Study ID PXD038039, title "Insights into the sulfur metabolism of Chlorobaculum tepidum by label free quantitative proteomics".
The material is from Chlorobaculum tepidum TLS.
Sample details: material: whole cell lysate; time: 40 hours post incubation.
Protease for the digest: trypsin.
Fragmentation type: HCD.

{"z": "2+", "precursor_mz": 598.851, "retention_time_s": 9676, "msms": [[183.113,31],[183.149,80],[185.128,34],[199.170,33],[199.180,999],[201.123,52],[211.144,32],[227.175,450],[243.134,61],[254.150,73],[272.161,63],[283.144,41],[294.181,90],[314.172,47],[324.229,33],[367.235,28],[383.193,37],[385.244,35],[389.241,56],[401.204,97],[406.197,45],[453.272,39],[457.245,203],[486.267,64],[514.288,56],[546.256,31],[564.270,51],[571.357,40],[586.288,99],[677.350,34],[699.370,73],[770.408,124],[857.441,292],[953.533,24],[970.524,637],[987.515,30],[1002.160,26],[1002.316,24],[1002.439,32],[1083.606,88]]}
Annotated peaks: y2 294.181; y3 457.245; y4 586.288; y5 699.370; y6 770.408; y7 857.441; y8 970.524; y9 1083.606; b2 227.175; a2 199.180; internal LS-18 183.113; internal AL 185.128; internal LS 201.123; internal LE 243.134; internal LSA-18 254.150; internal LSA 272.161; internal ALE 314.172; internal ILSA 385.244; internal SALE 401.204; internal LEY 406.197
Likeliest peptide: IILSALEYFK
ID confidence: 0.99
Modified residues: none
Elemental formula: C59H93N11O15
Explained intensity: 82%
Bond coverage: 8 of 9
Order taken from the database: F9-K10